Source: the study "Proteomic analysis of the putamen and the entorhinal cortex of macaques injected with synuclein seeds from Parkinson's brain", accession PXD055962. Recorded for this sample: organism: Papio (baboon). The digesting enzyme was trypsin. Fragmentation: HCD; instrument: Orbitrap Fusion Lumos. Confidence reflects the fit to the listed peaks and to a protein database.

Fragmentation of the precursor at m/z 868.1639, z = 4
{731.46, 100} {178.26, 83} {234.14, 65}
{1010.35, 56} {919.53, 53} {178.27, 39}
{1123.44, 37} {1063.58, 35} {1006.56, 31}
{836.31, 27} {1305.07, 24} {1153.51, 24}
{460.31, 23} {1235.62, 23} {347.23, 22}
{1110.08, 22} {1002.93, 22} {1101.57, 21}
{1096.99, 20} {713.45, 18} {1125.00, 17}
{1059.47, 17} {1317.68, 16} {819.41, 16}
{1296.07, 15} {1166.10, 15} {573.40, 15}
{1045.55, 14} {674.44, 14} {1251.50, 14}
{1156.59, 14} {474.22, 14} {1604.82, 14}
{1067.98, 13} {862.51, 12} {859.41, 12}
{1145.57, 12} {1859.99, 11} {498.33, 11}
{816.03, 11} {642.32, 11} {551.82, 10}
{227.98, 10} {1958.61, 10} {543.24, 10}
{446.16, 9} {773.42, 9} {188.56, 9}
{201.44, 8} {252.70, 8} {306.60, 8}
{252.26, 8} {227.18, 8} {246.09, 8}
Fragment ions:
mz,ion
227.18,internal LL
234.14,y(2)
347.23,y(3)
460.31,y(4)
474.22,b(4)
543.24,b(5)-H2O
573.40,y(5)
674.44,y(6)
713.45,y(7)-H2O
731.46,y(7)
836.31,b(7)
862.51,y(8)
919.53,y(9)
1002.93,b(17)-NH3 2+
1006.56,y(10)
1010.35,b(8)
1059.47,b(18)-NH3 2+
1063.58,y(11)
1067.98,b(18) 2+
1101.57,y(23)-NH3 2+
1110.08,y(23) 2+
1123.44,b(9)
1125.00,b(20) 2+
1153.51,b(21) 2+
1251.50,b(10)
1296.07,b(25)-NH3 2+
Interpretation: KESESC(cam)DC(pam)LQGFQLTHSLGGGTGSGMGTLLISK (0.90)
Modifications: carbamidomethylation on C6 and propionamide on C8; Precursor error: -1.7 ppm; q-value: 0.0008; Residues the ladder does not order: K1-E4, S5-D7, G11-L18, S32-K33